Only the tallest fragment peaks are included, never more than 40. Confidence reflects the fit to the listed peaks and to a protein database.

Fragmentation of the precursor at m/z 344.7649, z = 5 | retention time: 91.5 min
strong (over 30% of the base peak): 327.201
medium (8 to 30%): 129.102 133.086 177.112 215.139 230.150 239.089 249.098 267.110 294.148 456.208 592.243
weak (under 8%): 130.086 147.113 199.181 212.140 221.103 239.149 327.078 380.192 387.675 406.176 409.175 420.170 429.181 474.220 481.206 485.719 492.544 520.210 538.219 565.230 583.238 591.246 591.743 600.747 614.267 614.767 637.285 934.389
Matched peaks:
y1-H2O	129.102
y1-NH3	130.086
y1	147.113
a2	199.181
y2-CH4SO	230.150
y2	294.148
y6²⁺	387.675
y3	409.175
y7²⁺	456.208
y4-CH4SO	474.220
y4-H2O	520.210
y4	538.219
y10²⁺	614.267
y10²⁺ iso1	614.767
y5	637.285
Peptide: IIEHMNAHHVEDM[+15.9949]K
Chance of being right: 99%
Modifications: oxidation on M13
Mass error: +0.7 ppm
Intensity explained: 31%
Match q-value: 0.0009
Taxon: Helicobacter pylori
Precursor neutral mass: 1718.788 Da
Order not fixed by the main ion series: I1-H4, M5-A7

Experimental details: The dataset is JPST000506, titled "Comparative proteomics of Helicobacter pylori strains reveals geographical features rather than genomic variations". Proteins were subjected to digestion with trypsin.